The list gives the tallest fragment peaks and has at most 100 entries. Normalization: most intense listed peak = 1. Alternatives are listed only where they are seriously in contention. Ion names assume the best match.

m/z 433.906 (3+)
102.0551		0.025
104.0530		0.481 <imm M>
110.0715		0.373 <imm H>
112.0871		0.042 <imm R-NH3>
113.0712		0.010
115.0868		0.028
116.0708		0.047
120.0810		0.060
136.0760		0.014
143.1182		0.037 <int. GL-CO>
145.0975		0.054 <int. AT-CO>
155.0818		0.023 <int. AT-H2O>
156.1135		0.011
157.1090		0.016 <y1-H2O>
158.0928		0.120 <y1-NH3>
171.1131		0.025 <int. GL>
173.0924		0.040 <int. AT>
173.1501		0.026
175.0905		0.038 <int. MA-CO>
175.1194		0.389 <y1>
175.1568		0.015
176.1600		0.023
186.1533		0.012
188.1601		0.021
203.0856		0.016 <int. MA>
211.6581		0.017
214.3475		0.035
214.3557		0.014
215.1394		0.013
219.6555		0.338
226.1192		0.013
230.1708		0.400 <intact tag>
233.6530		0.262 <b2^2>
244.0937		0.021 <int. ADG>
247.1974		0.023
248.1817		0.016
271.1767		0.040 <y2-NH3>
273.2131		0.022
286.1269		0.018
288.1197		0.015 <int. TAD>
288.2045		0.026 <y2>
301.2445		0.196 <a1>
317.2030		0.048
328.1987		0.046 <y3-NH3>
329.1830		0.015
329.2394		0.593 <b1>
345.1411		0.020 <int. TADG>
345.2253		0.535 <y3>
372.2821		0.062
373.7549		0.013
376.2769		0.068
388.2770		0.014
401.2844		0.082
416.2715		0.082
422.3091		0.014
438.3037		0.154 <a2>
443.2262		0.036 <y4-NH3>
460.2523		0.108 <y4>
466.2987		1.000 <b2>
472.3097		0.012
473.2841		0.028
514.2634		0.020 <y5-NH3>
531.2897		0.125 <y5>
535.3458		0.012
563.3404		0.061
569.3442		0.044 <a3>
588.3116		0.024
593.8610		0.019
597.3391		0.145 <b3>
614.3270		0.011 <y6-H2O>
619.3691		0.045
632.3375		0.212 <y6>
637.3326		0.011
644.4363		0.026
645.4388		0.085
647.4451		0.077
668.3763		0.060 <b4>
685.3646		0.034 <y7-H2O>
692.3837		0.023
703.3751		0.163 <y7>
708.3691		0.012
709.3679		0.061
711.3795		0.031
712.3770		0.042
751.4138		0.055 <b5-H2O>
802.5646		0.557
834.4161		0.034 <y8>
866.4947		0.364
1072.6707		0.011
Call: (tmt)-VHMATADGLR (99%)
Mods: a TMT 6/10/11-plex tag on the N-terminus
Formula: C52[13C]4H95N16[15N]O16S
Calculated monoisotopic mass: 1298.6968 Da
Intensity explained: 69%
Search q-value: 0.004
Taxon: Homo sapiens
Specificity: one end was not made by the enzyme

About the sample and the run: Sample species: Homo sapiens. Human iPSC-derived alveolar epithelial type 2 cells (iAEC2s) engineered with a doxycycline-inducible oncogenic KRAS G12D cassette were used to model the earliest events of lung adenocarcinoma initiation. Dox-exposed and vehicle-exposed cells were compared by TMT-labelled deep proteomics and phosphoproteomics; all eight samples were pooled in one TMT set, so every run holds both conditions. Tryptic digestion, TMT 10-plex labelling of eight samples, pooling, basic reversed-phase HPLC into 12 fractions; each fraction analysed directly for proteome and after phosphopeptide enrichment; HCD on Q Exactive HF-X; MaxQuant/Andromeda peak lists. Sample details: strain: iPSC line with NKX2-1 GFP and SFTPC tdTomato reporters; material: iPSC-derived alveolar epithelial type 2 cells; genotype: doxycycline-inducible KRAS G12D in AAVS1; extract: whole proteome; tmt mix: doxycycline vs vehicle. The digest was prepared with trypsin. Acquired on Q Exactive HF-X. Where isotope peaks gave a fragment's charge, it was converted to its singly charged m/z.